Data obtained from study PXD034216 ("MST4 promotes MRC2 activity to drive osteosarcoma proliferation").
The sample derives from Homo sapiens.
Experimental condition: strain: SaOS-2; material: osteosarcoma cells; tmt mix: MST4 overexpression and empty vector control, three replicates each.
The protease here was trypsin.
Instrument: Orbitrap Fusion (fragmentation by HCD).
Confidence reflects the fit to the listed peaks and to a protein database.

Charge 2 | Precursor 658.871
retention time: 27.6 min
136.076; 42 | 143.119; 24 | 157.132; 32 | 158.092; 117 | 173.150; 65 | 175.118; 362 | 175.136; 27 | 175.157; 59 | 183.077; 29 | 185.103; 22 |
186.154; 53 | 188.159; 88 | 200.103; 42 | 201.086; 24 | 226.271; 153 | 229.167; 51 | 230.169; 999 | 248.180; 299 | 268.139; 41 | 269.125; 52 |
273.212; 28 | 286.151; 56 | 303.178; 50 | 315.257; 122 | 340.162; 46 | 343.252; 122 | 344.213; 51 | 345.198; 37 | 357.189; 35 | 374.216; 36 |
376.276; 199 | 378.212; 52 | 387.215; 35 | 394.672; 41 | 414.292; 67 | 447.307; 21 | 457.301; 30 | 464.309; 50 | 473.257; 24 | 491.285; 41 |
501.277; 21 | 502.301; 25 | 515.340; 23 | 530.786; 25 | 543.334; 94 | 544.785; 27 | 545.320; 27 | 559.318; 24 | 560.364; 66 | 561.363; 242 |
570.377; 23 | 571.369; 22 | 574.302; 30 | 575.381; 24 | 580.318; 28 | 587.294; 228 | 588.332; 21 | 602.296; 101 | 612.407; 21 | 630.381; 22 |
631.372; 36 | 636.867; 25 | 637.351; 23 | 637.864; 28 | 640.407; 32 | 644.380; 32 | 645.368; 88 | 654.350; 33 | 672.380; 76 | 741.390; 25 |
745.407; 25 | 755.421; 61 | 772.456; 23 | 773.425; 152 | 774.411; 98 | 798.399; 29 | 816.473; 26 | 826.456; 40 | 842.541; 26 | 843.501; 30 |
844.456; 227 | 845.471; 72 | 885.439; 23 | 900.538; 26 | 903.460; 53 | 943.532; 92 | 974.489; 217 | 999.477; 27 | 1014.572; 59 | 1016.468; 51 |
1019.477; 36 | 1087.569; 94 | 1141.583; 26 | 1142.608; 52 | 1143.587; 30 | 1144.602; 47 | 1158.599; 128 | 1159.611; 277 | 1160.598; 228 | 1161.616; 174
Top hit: (+229.16)-IAEETAVAQR
Probability correct: 99%
Alternative assignments: nothing close
PTMs: a TMT 6/10/11-plex tag on the N-terminus
Monoisotopic mass: 1315.7299 Da
Cleavages seen: 9 of 9
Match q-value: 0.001
From protein: Golgin subfamily A member 1 (GOLGA1, Q92805)
Location: 9-18
Taxon: Homo sapiens
Observed mass: 1315.727 Da
Residues the ladder does not order: none
Assignments: [(230.17, "whole tag"), (175.12, "y1"), (844.46, "b6"), (974.49, "y9"), (773.43, "b5"), (315.26, "a1"), (343.25, "b1"), (158.09, "y1-NH3"), (774.41, "y7"), (543.33, "b3"), (943.53, "b7"), (645.37, "y6"), (672.38, "b4"), (414.29, "b2"), (755.42, "b5-H2O"), (1014.57, "b8"), (286.15, "y2-NH3"), (903.46, "y8"), (1142.61, "b9"), (303.18, "y2"), (826.46, "b6-H2O"), (374.22, "y3"), (357.19, "y3-NH3"), (644.38, "a4"), (816.47, "a6"), (885.44, "y8-H2O"), (515.34, "a3")]